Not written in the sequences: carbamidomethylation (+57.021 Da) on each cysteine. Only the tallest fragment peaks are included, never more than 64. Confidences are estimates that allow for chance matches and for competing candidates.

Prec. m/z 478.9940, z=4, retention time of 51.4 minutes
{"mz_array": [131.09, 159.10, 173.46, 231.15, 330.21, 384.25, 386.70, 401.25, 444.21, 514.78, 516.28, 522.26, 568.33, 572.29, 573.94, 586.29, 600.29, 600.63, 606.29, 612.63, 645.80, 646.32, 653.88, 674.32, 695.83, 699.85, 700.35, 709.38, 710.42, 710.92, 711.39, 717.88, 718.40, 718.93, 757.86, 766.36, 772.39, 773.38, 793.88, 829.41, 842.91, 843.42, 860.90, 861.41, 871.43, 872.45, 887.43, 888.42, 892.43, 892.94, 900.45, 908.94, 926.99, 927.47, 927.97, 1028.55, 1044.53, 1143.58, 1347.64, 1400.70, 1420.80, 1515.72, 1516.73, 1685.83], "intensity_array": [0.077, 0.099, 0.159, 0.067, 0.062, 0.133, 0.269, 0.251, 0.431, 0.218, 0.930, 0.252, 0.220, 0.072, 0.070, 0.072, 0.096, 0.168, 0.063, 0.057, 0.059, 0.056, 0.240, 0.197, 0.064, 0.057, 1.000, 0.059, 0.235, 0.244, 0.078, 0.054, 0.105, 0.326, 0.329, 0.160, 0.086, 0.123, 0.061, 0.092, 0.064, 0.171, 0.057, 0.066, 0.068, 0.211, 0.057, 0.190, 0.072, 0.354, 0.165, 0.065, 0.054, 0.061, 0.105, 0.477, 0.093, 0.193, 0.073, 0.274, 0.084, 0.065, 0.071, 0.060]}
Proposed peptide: VNVADEVQRNM[Oxidation]GSPRPK
Confidence: 90%
Formula: C78H133N27O27S
Monoisotopic mass: 1911.9585 Da
Explained intensity: 30%
Bonds covered: 10 of 16
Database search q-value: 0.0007
Organism: Mus musculus
What each peak is:
| m/z | ion |
|---|---|
| 131.09 | z1 |
| 231.15 | c2 |
| 330.21 | c3 |
| 384.25 | z3 |
| 386.70 | z7^2+ |
| 401.25 | c4 |
| 514.78 | c9^2+ |
| 516.28 | c5 |
| 568.33 | z5 |
| 699.85 | z12^2+ |
| 772.39 | z7 |
| 871.43 | c8-H |
| 872.45 | c8 |
| 1028.55 | c9 |
| 1685.83 | c15-H |

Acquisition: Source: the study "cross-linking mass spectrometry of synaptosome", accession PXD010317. The biological material was derived from Mus musculus. The sample: run type: fraction series; strain: C57BL/6; material: hippocampus; extract: synaptosome fraction; treatment: DSSO cross-linking; fraction: SCX fraction 18. Proteins were cut into peptides with trypsin. The instrument was LTQ Orbitrap Elite, and the fragmentation method was ETD.